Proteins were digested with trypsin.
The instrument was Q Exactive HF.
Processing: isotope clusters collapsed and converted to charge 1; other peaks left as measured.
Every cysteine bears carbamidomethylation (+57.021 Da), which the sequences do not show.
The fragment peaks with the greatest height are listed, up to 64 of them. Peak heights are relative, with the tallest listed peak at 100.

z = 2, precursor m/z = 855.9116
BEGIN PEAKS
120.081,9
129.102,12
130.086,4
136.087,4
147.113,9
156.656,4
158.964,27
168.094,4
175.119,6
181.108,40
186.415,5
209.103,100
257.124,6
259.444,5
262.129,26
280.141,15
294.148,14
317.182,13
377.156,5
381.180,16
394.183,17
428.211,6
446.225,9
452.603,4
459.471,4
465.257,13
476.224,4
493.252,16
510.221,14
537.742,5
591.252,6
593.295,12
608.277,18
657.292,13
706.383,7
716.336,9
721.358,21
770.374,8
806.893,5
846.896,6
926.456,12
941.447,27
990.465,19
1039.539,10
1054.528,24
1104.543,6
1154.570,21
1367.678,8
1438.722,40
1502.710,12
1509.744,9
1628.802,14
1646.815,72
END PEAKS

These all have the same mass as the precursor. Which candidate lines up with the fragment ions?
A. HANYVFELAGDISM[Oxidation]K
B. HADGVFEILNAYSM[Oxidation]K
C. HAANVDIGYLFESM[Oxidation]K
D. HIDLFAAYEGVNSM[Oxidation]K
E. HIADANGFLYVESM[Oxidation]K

Best fit: C

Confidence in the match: secure
Fragment ions: immonium F at 120.081, y1-H2O at 129.102, y1-NH3 at 130.086, y1 at 147.113, a2 at 181.108, b2 at 209.103, internal-AAN at 257.124, b3-H2O at 262.129, b3 at 280.141, y2 at 294.148, y3-CH4SO at 317.182, b4-NH3 at 377.156, y3 at 381.180, b4 at 394.183, y4-CH4SO at 446.225, a5 at 465.257, b5-NH3 at 476.224, b5 at 493.252, y4 at 510.221, b6-NH3 at 591.252, y5-CH4SO at 593.295, b6 at 608.277, y5 at 657.292, y12++ at 716.336, b7 at 721.358, y6 at 770.374, p-H2O++ at 846.896, y8-CH4SO at 926.456, b9 at 941.447, y8 at 990.465, y9-CH4SO at 1039.539, b10 at 1054.528, y10-CH4SO at 1154.570, y12-CH4SO at 1367.678, y13-CH4SO at 1438.722, y13 at 1502.710